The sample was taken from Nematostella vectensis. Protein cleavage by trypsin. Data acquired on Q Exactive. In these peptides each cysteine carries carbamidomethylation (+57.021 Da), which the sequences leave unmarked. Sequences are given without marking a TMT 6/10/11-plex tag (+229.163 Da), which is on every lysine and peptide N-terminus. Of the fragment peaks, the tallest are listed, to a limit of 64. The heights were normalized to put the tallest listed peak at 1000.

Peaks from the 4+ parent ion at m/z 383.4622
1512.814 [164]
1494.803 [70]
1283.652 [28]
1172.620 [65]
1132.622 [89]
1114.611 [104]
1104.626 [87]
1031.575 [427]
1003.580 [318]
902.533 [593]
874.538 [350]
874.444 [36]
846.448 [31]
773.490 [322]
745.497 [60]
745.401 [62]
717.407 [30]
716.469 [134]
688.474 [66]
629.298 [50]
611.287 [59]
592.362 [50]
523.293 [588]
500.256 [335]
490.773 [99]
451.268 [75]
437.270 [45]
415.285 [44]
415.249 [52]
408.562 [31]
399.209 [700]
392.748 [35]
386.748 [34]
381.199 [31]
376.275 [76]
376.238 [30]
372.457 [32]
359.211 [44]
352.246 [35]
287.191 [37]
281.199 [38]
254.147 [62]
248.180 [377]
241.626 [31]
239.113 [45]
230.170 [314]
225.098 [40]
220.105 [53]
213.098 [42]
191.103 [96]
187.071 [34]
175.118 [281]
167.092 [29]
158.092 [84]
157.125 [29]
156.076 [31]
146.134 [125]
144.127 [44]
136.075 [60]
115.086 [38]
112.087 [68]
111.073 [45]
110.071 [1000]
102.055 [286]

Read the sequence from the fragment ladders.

The precursor sits at m/z 383.4622 with charge 4+, so the neutral mass is 1529.820 Da.

We read the y series from the C-terminus, starting from water plus a proton (19.018):
y1 175.118: +156.100 = R
y3 399.209: +224.091 = a gap that could be H + S
y4 500.256: +101.047 = T
y5 629.298: +129.042 = E
y(n) 1172.620: +543.322 = a gap that could be K(+229.16) + W
Whole peptide (MH+) minus the last y ion: 358.21 = E with the terminal +229.16

Reading from the N-terminal end, the b series starts at a proton (1.007):
b1 359.211: +358.204 = E with the terminal +229.16
b2 716.469: +357.258 = K(+229.16)
b3 773.490: +57.021 = G
b4 902.533: +129.043 = E
b5 1031.575: +129.042 = E
b6 1132.622: +101.047 = T
What remains between the final b ion and the whole peptide (MH+, less water)? 380.19 = a gap of unknown composition

These singly charged ions give only part of the sequence: EKGEET[224.091 Da]R.

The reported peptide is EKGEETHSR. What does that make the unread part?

224.091 Da is HS, whose residues add up to 224.091.
Its calculated mass is 1529.820 Da, and the precursor gives 1529.820.

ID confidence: 0.99
Annotated peaks:
y1 +R 175.118
y3 +HS 399.209
y4 +T 500.256
y5 +E 629.298
y8 +KGE 1172.620
b1 +E 359.211
b2 +K 716.469
b3 +G 773.490
b4 +E 902.533
b5 +E 1031.575
b6 +T 1132.622
y1-NH3 158.092
y3-H2O 381.199
y3-H2O++ 191.103
y4-H2O++ 241.626
y5-H2O 611.287
b6-H2O 1114.611
a2 688.474
a3 745.497
a4 874.538
a5 1003.580
a6 1104.626
internal-GE 187.071
internal-HS 225.098
internal-TH 239.113
internal-KG 415.285
imm. E 102.055
imm. H 110.071
imm. R-NH3 112.087
intact tag 230.170
imm. H M+1 111.073